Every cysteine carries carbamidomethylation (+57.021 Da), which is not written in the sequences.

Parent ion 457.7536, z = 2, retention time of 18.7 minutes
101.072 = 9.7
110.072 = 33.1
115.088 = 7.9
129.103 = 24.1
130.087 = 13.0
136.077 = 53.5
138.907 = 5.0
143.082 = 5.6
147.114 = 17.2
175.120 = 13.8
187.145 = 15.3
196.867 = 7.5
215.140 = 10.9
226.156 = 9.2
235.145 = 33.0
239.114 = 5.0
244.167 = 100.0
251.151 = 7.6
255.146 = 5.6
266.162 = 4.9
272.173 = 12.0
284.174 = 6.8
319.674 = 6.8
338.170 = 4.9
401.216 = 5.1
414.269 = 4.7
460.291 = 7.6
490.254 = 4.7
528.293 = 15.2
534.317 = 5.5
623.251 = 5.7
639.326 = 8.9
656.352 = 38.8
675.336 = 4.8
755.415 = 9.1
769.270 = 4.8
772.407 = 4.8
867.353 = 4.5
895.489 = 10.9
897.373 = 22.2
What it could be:
* AATHHLHK (confidence 75%)
Neutral mass: 913.493 Da
Fragment assignments:
147.114	y_1
284.174	y_2
534.317	y_4
143.082	b_2
129.103	y_1-H2O
130.087	y_1-NH3
266.162	y_2-H2O
115.088	a_2
110.072	H immonium

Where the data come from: Origin (species): Candida albicans. The sample: material: isolated mitochondria; extract: FASP trypsin digest. Proteins were cut into peptides with trypsin. Data were collected with HCD fragmentation on LTQ Orbitrap Elite.